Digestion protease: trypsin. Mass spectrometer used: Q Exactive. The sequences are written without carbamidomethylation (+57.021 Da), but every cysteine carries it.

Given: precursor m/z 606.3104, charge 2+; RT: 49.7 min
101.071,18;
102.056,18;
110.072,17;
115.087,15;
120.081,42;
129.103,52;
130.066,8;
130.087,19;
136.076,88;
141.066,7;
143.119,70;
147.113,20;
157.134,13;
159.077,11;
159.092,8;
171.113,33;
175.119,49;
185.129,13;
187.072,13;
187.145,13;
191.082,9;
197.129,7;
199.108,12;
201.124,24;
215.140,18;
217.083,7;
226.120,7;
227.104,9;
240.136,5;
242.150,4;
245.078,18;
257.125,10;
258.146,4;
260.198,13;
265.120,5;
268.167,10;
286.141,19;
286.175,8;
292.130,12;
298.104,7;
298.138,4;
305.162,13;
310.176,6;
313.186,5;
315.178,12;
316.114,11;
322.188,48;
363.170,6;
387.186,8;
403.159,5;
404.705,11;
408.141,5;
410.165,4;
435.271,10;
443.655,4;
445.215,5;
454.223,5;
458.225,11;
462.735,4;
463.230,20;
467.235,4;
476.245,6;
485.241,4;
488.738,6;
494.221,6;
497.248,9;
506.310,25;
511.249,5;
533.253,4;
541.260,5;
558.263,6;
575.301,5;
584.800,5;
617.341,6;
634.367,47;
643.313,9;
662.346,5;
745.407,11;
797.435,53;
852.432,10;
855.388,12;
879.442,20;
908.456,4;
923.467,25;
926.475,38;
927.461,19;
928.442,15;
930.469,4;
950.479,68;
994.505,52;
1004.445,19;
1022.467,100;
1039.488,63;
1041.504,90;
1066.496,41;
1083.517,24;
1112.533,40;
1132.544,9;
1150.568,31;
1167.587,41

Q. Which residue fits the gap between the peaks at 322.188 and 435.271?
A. Gap: 113.083 | Match: leucine or isoleucine (L/I) | Residue mass: 113.084

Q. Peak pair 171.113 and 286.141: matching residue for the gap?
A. Observed difference: 115.028. Matching residue: aspartate (D). Residue mass: 115.027.

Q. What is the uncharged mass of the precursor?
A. 1210.606 Da, i.e. (m/z − 1.00728) × 2.

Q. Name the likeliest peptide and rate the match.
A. VADEYQAIFR
Match confidence: 0.99

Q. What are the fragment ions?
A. 175.12 is y1, 322.19 is y2, 435.27 is y3, 506.31 is y4, 634.37 is y5, 797.44 is y6, 926.48 is y7, 1041.50 is y8, 1112.53 is y9, 171.11 is b2, 286.14 is b3, 305.16 is y2-NH3, 617.34 is y5-NH3, 908.46 is y7-H2O, 143.12 is a2, 258.15 is a3, 298.10 is internal-ADE-H2O, 313.19 is internal-QAI, 316.11 is internal-ADE, 363.17 is internal-YQA, 408.14 is internal-DEY, 101.07 is immonium Q, 102.06 is immonium E, 120.08 is immonium F, 136.08 is immonium Y

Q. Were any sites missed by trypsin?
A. No.

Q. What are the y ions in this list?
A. y1, y2, y3, y4, y5, y6, y7, y8 and y9.